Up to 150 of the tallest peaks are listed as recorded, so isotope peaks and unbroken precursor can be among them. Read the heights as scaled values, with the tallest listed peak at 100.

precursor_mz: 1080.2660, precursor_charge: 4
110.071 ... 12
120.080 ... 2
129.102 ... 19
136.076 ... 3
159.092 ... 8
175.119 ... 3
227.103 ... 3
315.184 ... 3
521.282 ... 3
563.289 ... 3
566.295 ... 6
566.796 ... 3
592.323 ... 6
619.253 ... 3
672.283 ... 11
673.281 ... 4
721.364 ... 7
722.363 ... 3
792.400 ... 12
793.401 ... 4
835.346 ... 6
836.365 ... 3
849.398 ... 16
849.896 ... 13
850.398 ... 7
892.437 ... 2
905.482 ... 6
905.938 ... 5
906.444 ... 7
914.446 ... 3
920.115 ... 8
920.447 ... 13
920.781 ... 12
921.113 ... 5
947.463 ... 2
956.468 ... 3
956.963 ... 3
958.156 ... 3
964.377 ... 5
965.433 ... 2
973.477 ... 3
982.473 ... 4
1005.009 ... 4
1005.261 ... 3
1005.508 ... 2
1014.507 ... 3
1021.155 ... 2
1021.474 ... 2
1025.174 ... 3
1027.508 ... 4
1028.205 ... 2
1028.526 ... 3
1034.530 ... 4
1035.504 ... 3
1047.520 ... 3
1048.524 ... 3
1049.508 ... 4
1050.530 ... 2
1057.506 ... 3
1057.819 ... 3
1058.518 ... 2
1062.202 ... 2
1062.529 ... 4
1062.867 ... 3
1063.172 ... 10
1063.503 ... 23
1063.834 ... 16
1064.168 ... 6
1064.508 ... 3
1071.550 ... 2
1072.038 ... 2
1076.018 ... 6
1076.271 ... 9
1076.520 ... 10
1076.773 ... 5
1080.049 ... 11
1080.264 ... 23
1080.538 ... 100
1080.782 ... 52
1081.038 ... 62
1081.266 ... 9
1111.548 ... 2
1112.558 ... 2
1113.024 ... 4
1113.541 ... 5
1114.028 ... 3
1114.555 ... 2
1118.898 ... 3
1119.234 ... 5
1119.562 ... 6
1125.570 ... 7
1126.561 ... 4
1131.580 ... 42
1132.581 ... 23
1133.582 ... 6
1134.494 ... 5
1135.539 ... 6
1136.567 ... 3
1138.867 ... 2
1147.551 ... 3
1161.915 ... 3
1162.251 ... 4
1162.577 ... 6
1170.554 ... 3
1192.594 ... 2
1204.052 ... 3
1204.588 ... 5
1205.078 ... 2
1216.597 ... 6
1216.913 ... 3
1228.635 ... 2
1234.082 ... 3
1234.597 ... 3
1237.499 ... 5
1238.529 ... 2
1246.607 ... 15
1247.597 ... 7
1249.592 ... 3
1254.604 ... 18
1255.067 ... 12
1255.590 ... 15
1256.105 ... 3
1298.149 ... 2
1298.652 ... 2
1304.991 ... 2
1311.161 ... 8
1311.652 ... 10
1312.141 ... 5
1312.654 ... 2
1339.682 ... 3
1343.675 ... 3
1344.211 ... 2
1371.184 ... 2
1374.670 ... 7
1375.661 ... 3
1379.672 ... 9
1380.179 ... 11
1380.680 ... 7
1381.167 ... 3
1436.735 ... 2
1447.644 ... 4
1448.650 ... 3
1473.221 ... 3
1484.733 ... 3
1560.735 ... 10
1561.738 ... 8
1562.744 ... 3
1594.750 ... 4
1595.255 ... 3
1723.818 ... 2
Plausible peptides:
* (-17.03)-QMWKDYEGICPIIHITNAQNQKYWQDPELAEAFQAR | 0.99
Modified residues: cyclisation to pyroglutamate on the N-terminus; Elemental formula: C195H285N51O57S2; Monoisotopic mass: 4317.0412 Da; Explained intensity: 54%; Backbone bonds with an ion: 25 of 35; Protein match: Alpha-glucan phosphorylase (Amuc_0235, B2UMC9); Order taken from the database: Q1-D5, G8-I9, P11-I12, N17-A18, N20-Q21, F33-A35
Annotation: [(175.119, "y1"), (521.282, "y4"), (592.323, "y5"), (721.364, "y6"), (792.400, "y7"), (905.482, "y8"), (1034.530, "y9"), (1131.580, "y10"), (566.295, "y10²⁺"), (1246.607, "y11"), (1374.670, "y12"), (1723.818, "y14"), (1047.520, "y17²⁺"), (1111.548, "y18²⁺"), (1254.604, "y21²⁺"), (1311.161, "y22²⁺"), (1062.202, "y27³⁺"), (1118.898, "y29³⁺"), (1161.915, "y30³⁺"), (672.283, "b5"), (835.346, "b6"), (964.377, "b7"), (1134.494, "b9"), (1237.499, "b10"), (619.253, "b10²⁺"), (1447.644, "b12"), (1560.735, "b13"), (849.398, "b14²⁺"), (905.938, "b15²⁺"), (956.468, "b16²⁺"), (1113.024, "b19²⁺"), (1234.082, "b21²⁺"), (1298.149, "b22²⁺"), (1379.672, "b23²⁺"), (920.115, "b23³⁺"), (1063.172, "b26³⁺"), (1371.184, "y23-NH3²⁺"), (947.463, "b16-H2O²⁺"), (1076.018, "precursor-NH3⁴⁺"), (1080.264, "precursor⁴⁺"), (227.103, "int(PE)"), (315.184, "int(WK)"), (110.071, "imm H"), (120.080, "imm F"), (136.076, "imm Y"), (159.092, "imm W"), (566.796, "y10²⁺ 13C"), (673.281, "b5 13C"), (722.363, "y6 13C"), (793.401, "y7 13C"), (849.896, "b14²⁺ 13C"), (850.398, "b14²⁺ 13C2"), (906.444, "b15²⁺ 13C"), (920.447, "b23³⁺ 13C"), (920.781, "b23³⁺ 13C2"), (921.113, "b23³⁺ 13C3"), (956.963, "b16²⁺ 13C"), (1062.529, "y27³⁺ 13C"), (1062.867, "y27³⁺ 13C2"), (1063.503, "b26³⁺ 13C"), (1063.834, "b26³⁺ 13C2"), (1064.168, "b26³⁺ 13C3"), (1076.271, "precursor-NH3⁴⁺ 13C"), (1076.520, "precursor-NH3⁴⁺ 13C2"), (1076.773, "precursor-NH3⁴⁺ 13C3"), (1119.234, "y29³⁺ 13C"), (1119.562, "y29³⁺ 13C2"), (1132.581, "y10 13C"), (1133.582, "y10 13C2"), (1162.251, "y30³⁺ 13C"), (1162.577, "y30³⁺ 13C2"), (1298.652, "b22²⁺ 13C"), (1311.652, "y22²⁺ 13C"), (1380.179, "b23²⁺ 13C"), (1380.680, "b23²⁺ 13C2"), (1448.650, "b12 13C"), (1561.738, "b13 13C"), (1562.744, "b13 13C2")]

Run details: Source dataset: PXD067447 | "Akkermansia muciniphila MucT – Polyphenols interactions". The specimen is from Akkermansia muciniphila ATCC BAA-835. Recorded for this sample: strain: MucT (ATCC BAA-835); material: cells; medium: basal medium; treatment: vehicle control; time: 12 h. The peptides come from proteins digested with trypsin. Acquired on Orbitrap Exploris 480 with HCD.